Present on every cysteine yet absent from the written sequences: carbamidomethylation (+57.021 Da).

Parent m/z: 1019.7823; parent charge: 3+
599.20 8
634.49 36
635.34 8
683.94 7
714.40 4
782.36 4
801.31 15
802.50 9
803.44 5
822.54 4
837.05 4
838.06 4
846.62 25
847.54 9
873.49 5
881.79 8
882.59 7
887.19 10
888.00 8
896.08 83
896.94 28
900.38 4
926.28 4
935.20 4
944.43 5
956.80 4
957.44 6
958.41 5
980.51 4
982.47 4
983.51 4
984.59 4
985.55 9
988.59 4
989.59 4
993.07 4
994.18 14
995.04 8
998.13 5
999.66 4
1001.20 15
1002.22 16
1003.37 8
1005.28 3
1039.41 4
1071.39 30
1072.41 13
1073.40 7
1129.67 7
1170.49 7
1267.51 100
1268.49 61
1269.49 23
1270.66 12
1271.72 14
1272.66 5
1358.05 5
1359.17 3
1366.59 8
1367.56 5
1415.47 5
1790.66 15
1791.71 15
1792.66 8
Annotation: 599.20 y_4; 801.31 y_6 +SD; 900.38 y_7 +V; 957.44 y_8 +G; 1071.39 y_10 +GG; 1170.49 y_11 +V; 1267.51 y_12 +P; 634.49 y_12²⁺; 1366.59 y_13 +V; 683.94 y_13²⁺; 1358.05 y_24²⁺; 1039.41 b_8; 1415.47 b_11 +NFD; 846.62 b_13²⁺ +FE; 1790.66 b_14 +V; 896.08 b_14²⁺; 994.18 b_16²⁺ +PV; 887.19 b_14-H2O²⁺ or b_14-NH3²⁺; 1001.20 y_18-H2O²⁺ or y_18-NH3²⁺; 802.50 y_6 M+1; 958.41 y_8 M+1; 1072.41 y_10 M+1; 1268.49 y_12 M+1; 1367.56 y_13 M+1; 1791.71 b_14 M+1
Proposed sequence: WRPYSGYENFDFEVPVGGGVSDCYTR - highly likely, 90%
Modified residues: only the fixed ones | Calculated monoisotopic mass: 3056.3399 Da | Error: -4.9 ppm | Matched intensity: 65% | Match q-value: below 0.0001 | Residues whose order the peaks leave open: W1-R2, P3-E8, N9-D11, F12-E13, S21-D22, C23-R26

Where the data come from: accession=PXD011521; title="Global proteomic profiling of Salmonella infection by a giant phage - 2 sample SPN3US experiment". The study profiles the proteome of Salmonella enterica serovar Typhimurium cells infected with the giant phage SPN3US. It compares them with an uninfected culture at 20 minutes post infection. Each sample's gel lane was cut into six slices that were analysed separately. Protease used: trypsin. The instrument in this experiment was LTQ Orbitrap Velos. Expect fragment mass errors of up to 0.5 m/z.